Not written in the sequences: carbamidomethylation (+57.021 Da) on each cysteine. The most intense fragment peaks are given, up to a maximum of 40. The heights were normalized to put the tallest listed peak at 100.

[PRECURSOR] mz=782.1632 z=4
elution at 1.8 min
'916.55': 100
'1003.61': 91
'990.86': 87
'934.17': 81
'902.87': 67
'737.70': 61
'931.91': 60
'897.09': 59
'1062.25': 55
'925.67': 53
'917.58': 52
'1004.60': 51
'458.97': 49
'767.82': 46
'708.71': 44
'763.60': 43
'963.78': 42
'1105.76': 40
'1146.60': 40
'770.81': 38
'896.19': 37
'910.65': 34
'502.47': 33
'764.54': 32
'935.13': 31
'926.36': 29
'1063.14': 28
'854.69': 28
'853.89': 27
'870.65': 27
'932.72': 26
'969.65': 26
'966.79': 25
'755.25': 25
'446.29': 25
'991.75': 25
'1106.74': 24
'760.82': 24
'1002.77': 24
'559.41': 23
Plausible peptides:
1) GYLSPYFINKPETGAVELE[Methyl]SPFILLADK | speculative
Fragment matches: 446.29 is y4, 458.97 is y8²⁺, 502.47 is y9²⁺, 559.41 is y5, 902.87 is y24³⁺, 916.55 is y8, 917.58 is y8 13C, 934.17 is b17²⁺, 990.86 is b18²⁺, 1003.61 is y9, 1004.60 is y9 13C, 1062.25 is b19²⁺, 1105.76 is b20²⁺, 1146.60 is y10

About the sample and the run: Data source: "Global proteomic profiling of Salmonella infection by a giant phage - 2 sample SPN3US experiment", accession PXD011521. The sample was digested using trypsin. The instrument used was LTQ Orbitrap Velos. The fragment scans are low resolution (about ±0.5 m/z).